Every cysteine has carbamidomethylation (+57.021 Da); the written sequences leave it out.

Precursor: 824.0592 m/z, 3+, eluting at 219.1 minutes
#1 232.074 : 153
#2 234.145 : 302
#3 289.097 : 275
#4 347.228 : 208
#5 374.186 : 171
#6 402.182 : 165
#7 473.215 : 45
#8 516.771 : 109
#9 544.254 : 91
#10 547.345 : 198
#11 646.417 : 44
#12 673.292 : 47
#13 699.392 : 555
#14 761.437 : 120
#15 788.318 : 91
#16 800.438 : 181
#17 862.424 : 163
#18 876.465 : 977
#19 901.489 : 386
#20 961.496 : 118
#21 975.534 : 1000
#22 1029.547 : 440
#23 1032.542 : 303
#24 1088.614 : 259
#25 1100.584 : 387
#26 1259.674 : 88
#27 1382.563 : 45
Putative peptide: ACGIAAEDYSTDQLVDDVSLLSK
Confidence: 99%
Molecular formula: C104H168N26O41S; Monoisotopic mass: 2469.1581 Da; Error: -0.9 ppm; Share of listed intensity explained: 61%; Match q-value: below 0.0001; Source protein: PhoH family protein (PP_1291, Q88NC1); Position in protein: 152-174; Measured neutral mass: 2469.156 Da; Order not fixed by the main ion series: A1-C2, Y9-Q13, S19-L20, S22-K23
Fragment assignments:
y2	234.145
y3	347.228
y5	547.345
y6	646.417
y7	761.437
y8	876.465
y9	975.534
y10	1088.614
b2	232.074
b3	289.097
b4	402.182
b5	473.215
b6	544.254
b7	673.292
b8	788.318
b13	1382.563
a4	374.186
Probable co-eluting peptide: KALGDDYVVALNLAQTTPQWLR, charge 3, m/z 824.78; its peaks: y5 699.392, y6 800.438, b8 862.424, y7 901.489, b9 961.496, y8 1029.547, y9 1100.584

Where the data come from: The sample derives from Pseudomonas putida KT2440. Protease for the digest: trypsin. The mass spectrometer was LTQ Orbitrap XL.